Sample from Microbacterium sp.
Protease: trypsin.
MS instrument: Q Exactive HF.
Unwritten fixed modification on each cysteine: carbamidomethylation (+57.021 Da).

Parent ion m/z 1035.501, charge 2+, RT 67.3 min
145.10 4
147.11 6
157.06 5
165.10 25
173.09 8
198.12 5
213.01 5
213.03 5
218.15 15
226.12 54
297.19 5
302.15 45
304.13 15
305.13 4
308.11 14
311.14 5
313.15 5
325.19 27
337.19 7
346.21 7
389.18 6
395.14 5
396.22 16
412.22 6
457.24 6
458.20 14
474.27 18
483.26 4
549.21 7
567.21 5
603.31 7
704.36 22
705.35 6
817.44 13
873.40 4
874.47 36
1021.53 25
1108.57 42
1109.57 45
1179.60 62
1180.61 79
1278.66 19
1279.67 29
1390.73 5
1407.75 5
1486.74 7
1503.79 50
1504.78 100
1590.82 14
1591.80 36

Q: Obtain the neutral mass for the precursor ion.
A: It comes to 2068.987 Da, via (m/z − 1.00728) × 2.

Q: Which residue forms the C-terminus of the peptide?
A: K, that is, lysine.

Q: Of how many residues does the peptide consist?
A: 19 residues in total.

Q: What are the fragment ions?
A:
  145.10 a2
  147.11 y1
  173.09 b2
  198.12 int. PQ-CO
  218.15 y2
  226.12 int. PQ
  302.15 b3-H2O
  308.11 int. FC
  313.15 int. SPQ
  325.19 int. PQV
  346.21 y3
  395.14 int. FCS
  396.22 int. PQVA
  412.22 int. SPQV
  457.24 y4-NH3
  474.27 y4
  483.26 int. PQVAS
  549.21 b5-H2O
  567.21 b5
  603.31 y5
  704.36 y6
  817.44 y7
  873.40 b8-H2O
  874.47 y8
  1021.53 y9
  1108.57 y10
  1109.57 y10 iso1
  1179.60 y11
  1180.61 y11 iso1
  1278.66 y12
  1279.67 y12 iso1
  1486.74 y14-NH3
  1503.79 y14
  1590.82 y15

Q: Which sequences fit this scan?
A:
1) ATFCSPQVASFGLTEQQAK [almost certain, 99%]